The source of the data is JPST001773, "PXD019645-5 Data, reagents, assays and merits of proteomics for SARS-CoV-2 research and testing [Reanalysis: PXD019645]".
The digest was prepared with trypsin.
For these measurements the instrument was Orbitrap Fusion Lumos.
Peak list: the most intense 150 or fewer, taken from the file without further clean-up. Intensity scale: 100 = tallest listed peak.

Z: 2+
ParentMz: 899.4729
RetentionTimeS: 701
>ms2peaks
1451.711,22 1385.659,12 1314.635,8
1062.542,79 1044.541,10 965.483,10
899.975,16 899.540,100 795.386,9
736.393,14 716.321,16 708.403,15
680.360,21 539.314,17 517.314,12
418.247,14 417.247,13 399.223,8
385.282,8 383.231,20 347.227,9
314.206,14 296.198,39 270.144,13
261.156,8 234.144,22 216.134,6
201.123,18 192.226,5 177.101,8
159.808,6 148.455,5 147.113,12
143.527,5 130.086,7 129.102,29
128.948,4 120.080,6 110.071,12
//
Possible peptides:
- VTIVADHPGIDFGELSK, 99%
Modifications: none; Formula: C81H128N20O26; Precursor error: +0.2 ppm; Share of listed intensity explained: 58%; Bonds covered: 11 of 16; Precursor neutral mass: 1796.931 Da; Order not shown by the fragments: V1-T2, D6-H7, G9-I10, F12-E14
Interpreted peaks: 1062.542: y10; 296.198: b3-H2O; 129.102: y1-H2O; 234.144: y2; 1451.711: b14; 680.360: y6; 201.123: b2; 708.403: a7; 736.393: b7; 314.206: b3; 147.113: y1; 1385.659: y13; 110.071: imm H; 965.483: y9; 1044.541: y10-H2O; 795.386: y7; 347.227: y3; 1314.635: y12; 399.223: int IVAD; 130.086: y1-NH3; 216.134: y2-H2O; 120.080: imm F